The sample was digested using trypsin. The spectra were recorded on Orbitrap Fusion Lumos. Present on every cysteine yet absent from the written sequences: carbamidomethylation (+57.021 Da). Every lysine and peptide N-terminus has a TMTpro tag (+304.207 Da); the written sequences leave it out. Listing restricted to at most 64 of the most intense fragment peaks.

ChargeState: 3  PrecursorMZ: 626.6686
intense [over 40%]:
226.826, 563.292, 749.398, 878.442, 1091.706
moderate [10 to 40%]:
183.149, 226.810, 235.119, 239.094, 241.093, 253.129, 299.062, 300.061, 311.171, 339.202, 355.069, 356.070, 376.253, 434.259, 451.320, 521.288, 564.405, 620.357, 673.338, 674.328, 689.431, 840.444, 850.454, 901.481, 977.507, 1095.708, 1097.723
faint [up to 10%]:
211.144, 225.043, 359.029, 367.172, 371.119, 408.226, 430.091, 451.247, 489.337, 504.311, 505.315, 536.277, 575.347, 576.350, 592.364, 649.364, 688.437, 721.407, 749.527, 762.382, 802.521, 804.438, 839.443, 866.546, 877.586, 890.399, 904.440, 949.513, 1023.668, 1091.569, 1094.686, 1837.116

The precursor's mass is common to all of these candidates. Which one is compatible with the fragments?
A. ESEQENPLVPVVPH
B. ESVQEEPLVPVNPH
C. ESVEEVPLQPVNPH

ESVEEVPLQPVNPH (C). Compare the matched b and y ions: 3 for A, 6 for B and 12 for C.

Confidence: 0.99
Peak assignments: 235.119 y(2)-H2O+; 253.129 y(2)+; 311.171 int PVN; 339.202 int PLQ; 367.172 y(3)+; 408.226 int PVNP; 434.259 b(1)+; 451.247 y(8)++; 521.288 b(2)+; 563.292 y(5)+; 592.364 a(3)+; 620.357 b(3)+; 649.364 int PLQPVN; 674.328 y(6)-NH3+; 721.407 a(4)+; 749.398 b(4)+; 804.438 y(7)+; 878.442 b(5)+; 901.481 y(8)+; 949.513 a(6)+; 977.507 b(6)+